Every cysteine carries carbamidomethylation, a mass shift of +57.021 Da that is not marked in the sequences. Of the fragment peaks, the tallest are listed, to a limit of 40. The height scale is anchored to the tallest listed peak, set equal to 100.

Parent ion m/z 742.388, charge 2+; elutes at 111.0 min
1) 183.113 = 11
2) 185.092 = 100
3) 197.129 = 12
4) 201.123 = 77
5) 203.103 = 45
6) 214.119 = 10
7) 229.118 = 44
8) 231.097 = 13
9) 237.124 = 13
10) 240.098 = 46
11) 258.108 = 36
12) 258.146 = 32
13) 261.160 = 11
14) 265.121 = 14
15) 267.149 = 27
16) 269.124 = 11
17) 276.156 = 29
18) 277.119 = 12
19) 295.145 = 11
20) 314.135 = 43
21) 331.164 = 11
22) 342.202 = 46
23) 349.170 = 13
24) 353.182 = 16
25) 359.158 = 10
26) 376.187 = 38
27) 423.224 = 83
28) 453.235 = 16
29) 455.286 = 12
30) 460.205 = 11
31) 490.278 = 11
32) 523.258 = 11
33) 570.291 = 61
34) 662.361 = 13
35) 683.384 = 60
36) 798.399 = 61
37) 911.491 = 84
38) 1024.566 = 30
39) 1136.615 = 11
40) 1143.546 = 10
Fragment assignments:
185.092,b2-H2O
911.491,y7
423.224,y3
201.123,internal LD-CO
570.291,y4
798.399,y6
683.384,y5
342.202,internal ILD
240.098,internal EQ-H2O
203.103,b2
229.118,internal LD
314.135,b3-H2O
376.187,internal DLF
258.108,internal EQ
258.146,y2-H2O
1024.566,y8
276.156,y2
267.149,internal FF-CO
231.097,internal TE
277.119,internal FE
455.286,internal ILDL
523.258,internal DLFF
261.160,internal LF
295.145,internal FF
460.205,b4
359.158,internal TEQ
Match: TTEQILDLFFEK
Est. probability: 99%
Next best: none close
Mods: none; Calculated monoisotopic mass: 1482.7606 Da; Intensity explained: 86%; Bonds covered: 8 of 11; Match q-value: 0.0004; Neutral mass: 1482.761 Da; Order not fixed by the main ion series: E3-Q4, E11-K12

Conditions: Proteins were proteolysed with trypsin. Spectra from Q Exactive, fragmentation method HCD.